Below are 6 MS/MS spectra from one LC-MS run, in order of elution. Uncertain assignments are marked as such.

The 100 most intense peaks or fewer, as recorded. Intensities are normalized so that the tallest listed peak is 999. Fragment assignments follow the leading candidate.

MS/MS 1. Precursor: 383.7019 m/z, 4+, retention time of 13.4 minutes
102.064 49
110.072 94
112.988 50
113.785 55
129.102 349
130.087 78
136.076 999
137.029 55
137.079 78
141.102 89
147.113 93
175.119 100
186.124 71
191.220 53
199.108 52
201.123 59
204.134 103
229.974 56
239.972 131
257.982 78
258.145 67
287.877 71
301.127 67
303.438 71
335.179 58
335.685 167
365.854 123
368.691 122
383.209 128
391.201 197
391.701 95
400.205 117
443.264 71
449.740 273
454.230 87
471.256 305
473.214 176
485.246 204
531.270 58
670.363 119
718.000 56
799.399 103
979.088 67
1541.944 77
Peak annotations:
mz,ion
147.113,y1 +K
204.134,y2 +G
485.246,y5 +GSH
670.363,y6 +K[+57.0215]
335.685,y6++
799.399,y7 +E
400.205,y7++
449.740,y8++ +V
531.270,y9++ +Y
471.256,b4
129.102,y1-H2O
130.087,y1-NH3
186.124,y2-H2O
391.201,y7-H2O++
454.230,b4-NH3
443.264,a4
110.072,immonium H
136.076,immonium Y
137.079,immonium Y isotope
391.701,y7-H2O++ isotope
Suggested sequence: KINDYVEK[+57.0215]GSHGK, probability 70%

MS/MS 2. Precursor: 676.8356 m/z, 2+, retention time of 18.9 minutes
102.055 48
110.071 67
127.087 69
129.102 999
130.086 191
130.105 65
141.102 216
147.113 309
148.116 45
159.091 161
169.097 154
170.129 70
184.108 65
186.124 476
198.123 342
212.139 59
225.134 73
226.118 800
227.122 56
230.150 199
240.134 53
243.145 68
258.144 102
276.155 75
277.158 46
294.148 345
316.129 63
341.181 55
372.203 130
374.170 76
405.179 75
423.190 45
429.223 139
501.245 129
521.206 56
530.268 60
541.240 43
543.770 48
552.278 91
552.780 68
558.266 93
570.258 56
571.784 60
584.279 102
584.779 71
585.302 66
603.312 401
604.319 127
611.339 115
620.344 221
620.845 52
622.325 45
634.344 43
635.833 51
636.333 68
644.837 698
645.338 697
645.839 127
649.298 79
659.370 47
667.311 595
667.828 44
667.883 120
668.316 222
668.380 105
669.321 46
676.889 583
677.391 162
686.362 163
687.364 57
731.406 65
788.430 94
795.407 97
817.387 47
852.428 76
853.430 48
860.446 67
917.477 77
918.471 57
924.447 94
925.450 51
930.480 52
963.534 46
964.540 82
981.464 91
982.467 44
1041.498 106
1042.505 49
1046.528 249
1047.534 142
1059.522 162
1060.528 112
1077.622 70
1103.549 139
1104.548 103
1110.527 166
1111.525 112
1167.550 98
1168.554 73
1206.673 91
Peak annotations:
mz,ion
147.113,y1 +K
294.148,y2 +M[+15.9949]
423.190,y3 +E
570.258,y4 +F
667.311,y5 +P
852.428,y6 +K[+57.0215]
981.464,y7 +E
1167.550,y8 +W
584.279,y8++
186.124,b2 +GK
372.203,b3 +W
501.245,b4 +E
686.362,b5 +K[+57.0215]
930.480,b7 +PF
1059.522,b8 +E
530.268,b8++
129.102,y1-H2O
130.086,y1-NH3
230.150,y2-CH4SO
405.179,y3-H2O
603.312,y5-CH4SO
649.298,y5-H2O
788.430,y6-CH4SO
917.477,y7-CH4SO
1103.549,y8-CH4SO
552.278,y8-CH4SO++
169.097,b2-NH3
644.837,precursor-CH4SO++
667.828,precursor-H2O++
374.170,internal-PFE
521.206,internal-PFEM[+15.9949]
102.055,immonium E
159.091,immonium W
130.105,y1-H2O isotope
148.116,y1 isotope
552.780,y8-CH4SO++ isotope
584.779,y8++ isotope
604.319,y5-CH4SO isotope
645.338,precursor-CH4SO++ isotope
645.839,precursor-CH4SO++ 2nd isotope
668.316,y5 isotope
669.321,y5 2nd isotope
687.364,b5 isotope
853.430,y6 isotope
982.467,y7 isotope
1060.528,b8 isotope
1104.548,y8-CH4SO isotope
1168.554,y8 isotope
Suggested sequence: GKWEK[+57.0215]PFEM[+15.9949]K, probability 55%; or GK[+57.0215]WEKPFEM[+15.9949]K, probability 15%; or GKWE[+57.0215]KPFEM[+15.9949]K, probability 5%

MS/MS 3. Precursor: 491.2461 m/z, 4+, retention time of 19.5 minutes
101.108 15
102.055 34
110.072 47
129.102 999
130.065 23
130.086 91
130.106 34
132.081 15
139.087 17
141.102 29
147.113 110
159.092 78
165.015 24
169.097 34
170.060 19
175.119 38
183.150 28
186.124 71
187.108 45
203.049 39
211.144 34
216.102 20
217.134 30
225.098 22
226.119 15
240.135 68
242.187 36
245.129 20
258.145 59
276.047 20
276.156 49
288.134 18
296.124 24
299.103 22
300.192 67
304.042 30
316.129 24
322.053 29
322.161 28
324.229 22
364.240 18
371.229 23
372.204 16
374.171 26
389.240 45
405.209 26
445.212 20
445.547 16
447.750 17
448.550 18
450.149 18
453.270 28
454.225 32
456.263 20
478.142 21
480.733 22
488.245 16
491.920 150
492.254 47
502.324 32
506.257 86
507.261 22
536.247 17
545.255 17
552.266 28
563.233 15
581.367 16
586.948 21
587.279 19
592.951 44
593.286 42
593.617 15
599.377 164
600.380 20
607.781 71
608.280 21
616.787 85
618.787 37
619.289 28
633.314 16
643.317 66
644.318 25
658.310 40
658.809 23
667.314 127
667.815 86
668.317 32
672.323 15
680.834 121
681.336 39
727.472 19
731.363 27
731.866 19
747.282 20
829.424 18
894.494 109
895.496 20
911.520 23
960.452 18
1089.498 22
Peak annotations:
mz,ion
175.119,y1 +R
405.209,y3 +TE
506.257,y4 +T
643.317,y5 +H
322.161,y5++
829.424,y6 +K[+58.0055]
960.452,y7 +M
480.733,y7++
1089.498,y8 +E
545.255,y8++
618.787,y9++ +F
667.314,y10++ +P
445.212,y10+++
731.363,y11++ +K
592.951,y13+++ +WE
186.124,b2 +GK
372.204,b3 +W
488.245,y4-H2O
536.247,y8-H2O++
658.310,y10-H2O++
169.097,b2-NH3
374.171,internal-PFE
101.108,immonium K
102.055,immonium E
110.072,immonium H
159.092,immonium W
445.547,y10+++ isotope
507.261,y4 isotope
593.286,y13+++ isotope
593.617,y13+++ 2nd isotope
619.289,y9++ isotope
644.318,y5 isotope
658.809,y10-H2O++ isotope
667.815,y10++ isotope
668.317,y10++ 2nd isotope
731.866,y11++ isotope
Suggested sequence: GKWEKPFEMK[+58.0055]HTTER, probability 75%

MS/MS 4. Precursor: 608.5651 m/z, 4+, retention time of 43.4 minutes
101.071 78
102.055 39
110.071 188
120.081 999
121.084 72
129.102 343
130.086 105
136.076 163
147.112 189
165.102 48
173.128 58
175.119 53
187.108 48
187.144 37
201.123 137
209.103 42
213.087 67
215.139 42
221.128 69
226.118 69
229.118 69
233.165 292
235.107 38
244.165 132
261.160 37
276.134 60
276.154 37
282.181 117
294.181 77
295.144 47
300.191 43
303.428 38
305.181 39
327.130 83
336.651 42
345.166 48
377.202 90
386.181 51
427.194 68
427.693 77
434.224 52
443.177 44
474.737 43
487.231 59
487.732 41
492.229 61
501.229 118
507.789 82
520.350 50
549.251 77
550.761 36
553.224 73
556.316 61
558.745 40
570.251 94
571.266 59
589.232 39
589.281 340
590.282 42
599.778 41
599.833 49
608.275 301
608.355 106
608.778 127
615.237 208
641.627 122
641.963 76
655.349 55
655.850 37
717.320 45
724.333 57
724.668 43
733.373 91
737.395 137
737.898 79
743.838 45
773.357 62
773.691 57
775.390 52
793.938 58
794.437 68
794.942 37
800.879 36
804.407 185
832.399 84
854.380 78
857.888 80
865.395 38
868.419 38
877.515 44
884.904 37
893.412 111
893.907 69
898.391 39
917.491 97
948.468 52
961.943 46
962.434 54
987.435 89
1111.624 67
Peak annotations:
mz,ion
147.112,y1 +K
294.181,y2 +F
520.350,y4 +LL
877.515,y7 +GK[+57.0215]D
507.789,y8++ +H
1111.624,y9 +P
556.316,y9++
599.833,y10++ +S
737.395,y12++ +FQ
793.938,y13++ +L
570.251,b5
717.320,b6 +F
129.102,y1-H2O
130.086,y1-NH3
655.349,y11-NH3++
226.118,b2-H2O
553.224,b5-NH3
327.130,internal-PDN
101.071,immonium Q
110.071,immonium H
120.081,immonium F
121.084,immonium F isotope
655.850,y11-NH3++ isotope
737.898,y12++ isotope
794.437,y13++ isotope
794.942,y13++ 2nd isotope
Suggested sequence: DKPDNFQLFQSPHGK[+57.0215]DLLFK, probability 65%; or DKPDNFQLFQSPHGKD[+57.0215]LLFK, probability 5%

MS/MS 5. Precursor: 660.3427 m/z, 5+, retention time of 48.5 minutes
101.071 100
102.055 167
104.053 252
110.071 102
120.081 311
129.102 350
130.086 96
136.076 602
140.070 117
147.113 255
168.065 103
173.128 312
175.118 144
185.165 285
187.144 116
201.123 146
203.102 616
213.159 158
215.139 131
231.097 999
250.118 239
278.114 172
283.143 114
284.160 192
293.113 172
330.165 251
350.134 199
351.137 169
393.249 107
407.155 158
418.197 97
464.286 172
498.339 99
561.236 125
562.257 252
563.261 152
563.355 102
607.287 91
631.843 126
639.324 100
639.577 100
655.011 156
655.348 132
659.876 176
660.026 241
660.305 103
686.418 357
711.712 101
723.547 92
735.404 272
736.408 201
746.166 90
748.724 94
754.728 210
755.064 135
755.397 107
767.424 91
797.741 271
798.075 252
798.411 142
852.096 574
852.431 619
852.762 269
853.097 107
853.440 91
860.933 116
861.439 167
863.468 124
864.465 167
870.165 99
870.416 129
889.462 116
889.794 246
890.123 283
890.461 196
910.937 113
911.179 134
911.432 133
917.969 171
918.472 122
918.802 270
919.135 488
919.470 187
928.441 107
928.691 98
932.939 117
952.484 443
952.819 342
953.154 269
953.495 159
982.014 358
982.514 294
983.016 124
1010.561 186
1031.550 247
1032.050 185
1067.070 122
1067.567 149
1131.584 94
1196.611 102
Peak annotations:
mz,ion
175.118,y1 +R
631.843,y9++
917.969,y14++
982.014,y15++ +K
655.011,y15+++
1031.550,y16++ +V
1067.070,y17++ +A
711.712,y17+++
1131.584,y18++ +E
754.728,y18+++
797.741,y19+++ +E
852.096,y20+++ +Y
889.794,y21+++ +L
918.802,y22+++ +S
952.484,y23+++ +T
231.097,b2 +TE
330.165,b3 +V
889.462,b8-H2O
203.102,a2
101.071,immonium Q
102.055,immonium E
110.071,immonium H
136.076,immonium Y
655.348,y15+++ isotope
755.064,y18+++ isotope
755.397,y18+++ 2nd isotope
798.075,y19+++ isotope
798.411,y19+++ 2nd isotope
852.431,y20+++ isotope
852.762,y20+++ 2nd isotope
853.097,y20+++ 3rd isotope
890.123,y21+++ isotope
890.461,y21+++ 2nd isotope
918.472,y14++ isotope
919.135,y22+++ isotope
919.470,y22+++ 2nd isotope
952.819,y23+++ isotope
953.154,y23+++ 2nd isotope
953.495,y23+++ 3rd isotope
982.514,y15++ isotope
983.016,y15++ 2nd isotope
1032.050,y16++ isotope
1067.567,y17++ isotope
Suggested sequence: TEVLTSLYEEAVKEDNTIHWTRPQK[+57.0215]PR, probability 35%; or TEVLTSLYEEAVKEDNTIH[+57.0215]WTRPQKPR, probability 30%; or TEVLTSLYEEAVKE[+57.0215]DNTIHWTRPQKPR, probability 5%

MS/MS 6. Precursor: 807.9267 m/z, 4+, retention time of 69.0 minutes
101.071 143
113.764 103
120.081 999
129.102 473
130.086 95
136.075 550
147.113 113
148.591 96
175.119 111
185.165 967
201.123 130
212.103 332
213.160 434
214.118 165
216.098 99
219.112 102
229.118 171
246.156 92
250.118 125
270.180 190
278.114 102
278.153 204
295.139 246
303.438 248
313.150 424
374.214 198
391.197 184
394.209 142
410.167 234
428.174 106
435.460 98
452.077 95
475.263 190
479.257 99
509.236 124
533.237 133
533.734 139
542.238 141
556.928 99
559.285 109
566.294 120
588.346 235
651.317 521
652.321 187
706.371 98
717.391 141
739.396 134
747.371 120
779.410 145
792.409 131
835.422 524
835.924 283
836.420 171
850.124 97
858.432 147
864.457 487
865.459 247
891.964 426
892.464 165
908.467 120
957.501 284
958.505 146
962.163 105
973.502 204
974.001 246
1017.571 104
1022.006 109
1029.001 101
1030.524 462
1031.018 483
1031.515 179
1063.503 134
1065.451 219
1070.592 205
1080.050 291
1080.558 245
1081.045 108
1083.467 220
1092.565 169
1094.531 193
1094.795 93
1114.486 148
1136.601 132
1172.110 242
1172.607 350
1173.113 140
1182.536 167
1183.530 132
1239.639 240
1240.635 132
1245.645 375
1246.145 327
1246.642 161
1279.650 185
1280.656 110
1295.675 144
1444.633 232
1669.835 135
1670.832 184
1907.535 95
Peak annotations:
mz,ion
147.113,y1 +K
278.153,y2 +M
651.317,y5 +PFE
779.410,y6 +K
1094.531,y8 +WE
1279.650,y10 +GK
1669.835,y13 +S[+27.9949]FK
835.422,y13++
891.964,y14++ +I
973.502,y15++ +Y
1030.524,y16++ +N
1080.050,y17++ +V
1136.601,y18++ +L
1172.110,y19++ +A
1245.645,y20++ +F
213.160,b2 +VL
739.396,b7
957.501,b9 +FA
1070.592,b10 +L
129.102,y1-H2O
130.086,y1-NH3
1022.006,y16-NH3++
185.165,a2
201.123,internal-TV
212.103,internal-PN
214.118,internal-VN
216.098,internal-NT
219.112,internal-FA
229.118,internal-LD
250.118,internal-NY-CO
278.114,internal-NY
295.139,internal-PNT-H2O
313.150,internal-PNT
391.197,internal-NYI
428.174,internal-DPNT
559.285,internal-PNTVF
120.081,immonium F
136.075,immonium Y
652.321,y5 isotope
835.924,y13++ isotope
836.420,y13++ 2nd isotope
892.464,y14++ isotope
958.505,b9 isotope
974.001,y15++ isotope
1031.018,y16++ isotope
1031.515,y16++ 2nd isotope
1080.558,y17++ isotope
1172.607,y19++ isotope
1173.113,y19++ 2nd isotope
1246.145,y20++ isotope
1246.642,y20++ 2nd isotope
1280.656,y10 isotope
1670.832,y13 isotope
Suggested sequence: VLDPNTVFALVNYIS[+27.9949]FKGKWEKPFEMK, probability 65%; or VLDPNTVFALVNYISFK[+27.9949]GKWEKPFEMK, probability 25%

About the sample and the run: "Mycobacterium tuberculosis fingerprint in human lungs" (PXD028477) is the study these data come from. Organisms in this study: Homo sapiens and Mycobacterium tuberculosis H37Rv. Proof-of-concept study testing whether pulmonary tuberculosis can be diagnosed from exhaled breath condensate (EBC) by detecting Mycobacterium tuberculosis lipids, lipoarabinomannan and proteins. Label-free proteomics compared individual EBCs from smear-positive adult TB patients and culture- or smear-positive children with healthy adults, healthy children and adults with bacterial pneumonia, and followed some children during anti-TB treatment. Enzymatic digestion was performed using trypsin. The instrument used was Q Exactive HF-X.